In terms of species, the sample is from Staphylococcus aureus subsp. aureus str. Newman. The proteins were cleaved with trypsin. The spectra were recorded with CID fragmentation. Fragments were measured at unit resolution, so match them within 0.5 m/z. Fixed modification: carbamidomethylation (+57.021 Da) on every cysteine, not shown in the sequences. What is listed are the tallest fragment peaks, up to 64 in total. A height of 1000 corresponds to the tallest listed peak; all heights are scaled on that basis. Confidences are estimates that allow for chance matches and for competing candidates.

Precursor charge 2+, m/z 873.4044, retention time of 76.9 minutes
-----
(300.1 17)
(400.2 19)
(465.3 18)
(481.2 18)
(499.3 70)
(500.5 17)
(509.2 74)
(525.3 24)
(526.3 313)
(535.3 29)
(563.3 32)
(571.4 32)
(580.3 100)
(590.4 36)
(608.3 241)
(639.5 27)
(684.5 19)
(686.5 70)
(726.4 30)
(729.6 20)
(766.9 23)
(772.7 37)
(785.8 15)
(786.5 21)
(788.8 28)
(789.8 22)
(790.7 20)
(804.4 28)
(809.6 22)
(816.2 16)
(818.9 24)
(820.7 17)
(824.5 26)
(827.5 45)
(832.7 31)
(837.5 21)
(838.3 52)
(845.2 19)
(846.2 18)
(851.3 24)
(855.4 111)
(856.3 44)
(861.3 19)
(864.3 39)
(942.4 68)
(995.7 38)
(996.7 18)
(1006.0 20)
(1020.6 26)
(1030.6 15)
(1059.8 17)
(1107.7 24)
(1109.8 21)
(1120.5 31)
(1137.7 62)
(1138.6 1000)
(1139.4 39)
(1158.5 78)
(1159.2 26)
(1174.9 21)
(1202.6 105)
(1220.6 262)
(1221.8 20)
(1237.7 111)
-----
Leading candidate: AGCGYVPVDTSIPEDR(+10.01) - 99%
Modified residues: a heavy SILAC label on R16 | Error: -1.3 ppm | Intensity explained: 62% | Backbone bonds with an ion: 6 of 15 | From protein: D-alanine--D-alanyl carrier protein ligase (dltA, A6QFE3) | Residues: 71-86 | Precursor neutral mass: 1744.794 Da
Labelled peaks:
-----
(300.1 17) [?]
(400.2 19) [?]
(465.3 18) [?]
(481.2 18) [?]
(499.3 70) [?]
(500.5 17) [?]
(509.2 74) [?]
(525.3 24) [?]
(526.3 313) [y4]
(535.3 29) [?]
(563.3 32) [?]
(571.4 32) [?]
(580.3 100) [a6]
(590.4 36) [b6-H2O]
(608.3 241) [b6]
(639.5 27) [?]
(684.5 19) [?]
(686.5 70) [?]
(726.4 30) [y6]
(729.6 20) [?]
(766.9 23) [?]
(772.7 37) [?]
(785.8 15) [?]
(786.5 21) [b8-H2O]
(788.8 28) [?]
(789.8 22) [?]
(790.7 20) [?]
(804.4 28) [b8]
(809.6 22) [?]
(816.2 16) [?]
(818.9 24) [?]
(820.7 17) [?]
(824.5 26) [?]
(827.5 45) [y7]
(832.7 31) [?]
(837.5 21) [?]
(838.3 52) [?]
(845.2 19) [?]
(846.2 18) [?]
(851.3 24) [?]
(855.4 111) [?]
(856.3 44) [?]
(861.3 19) [?]
(864.3 39) [?]
(942.4 68) [y8]
(995.7 38) [?]
(996.7 18) [?]
(1006.0 20) [?]
(1020.6 26) [b10]
(1030.6 15) [?]
(1059.8 17) [?]
(1107.7 24) [?]
(1109.8 21) [?]
(1120.5 31) [y10-H2O]
(1137.7 62) [?]
(1138.6 1000) [y10]
(1139.4 39) [?]
(1158.5 78) [?]
(1159.2 26) [?]
(1174.9 21) [?]
(1202.6 105) [b12-H2O]
(1220.6 262) [b12]
(1221.8 20) [b12 isotope]
(1237.7 111) [y11]
-----